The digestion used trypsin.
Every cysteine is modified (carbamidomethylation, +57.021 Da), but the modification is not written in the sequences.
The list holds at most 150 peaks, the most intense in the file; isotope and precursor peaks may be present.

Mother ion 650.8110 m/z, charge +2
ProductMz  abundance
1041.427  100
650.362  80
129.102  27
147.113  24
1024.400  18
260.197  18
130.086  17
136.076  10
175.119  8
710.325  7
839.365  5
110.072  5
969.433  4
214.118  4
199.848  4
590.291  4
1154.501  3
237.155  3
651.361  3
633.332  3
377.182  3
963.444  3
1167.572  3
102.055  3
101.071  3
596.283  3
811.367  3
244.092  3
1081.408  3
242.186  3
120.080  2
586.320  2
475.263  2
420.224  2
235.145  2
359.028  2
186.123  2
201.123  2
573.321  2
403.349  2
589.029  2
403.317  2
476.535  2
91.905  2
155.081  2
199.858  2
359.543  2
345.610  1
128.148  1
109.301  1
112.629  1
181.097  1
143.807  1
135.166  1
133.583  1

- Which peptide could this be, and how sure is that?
  RYEFNESDLK
Est. probability: 0.99

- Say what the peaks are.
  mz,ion
102.055,imm E
120.080,imm F
129.102,y1-H2O
130.086,y1-NH3
136.076,imm Y
147.113,y1
242.186,y2-H2O
244.092,internal NE
260.197,y2
596.283,b4
710.325,b5
839.365,b6
963.444,y8-H2O
1024.400,b8-NH3
1041.427,b8
1154.501,b9

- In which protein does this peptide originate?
  Dynein heavy chain, cytoplasmic (A0A3Q0KQP0), residues 4311 to 4320; number of other genes with the same peptide: 1.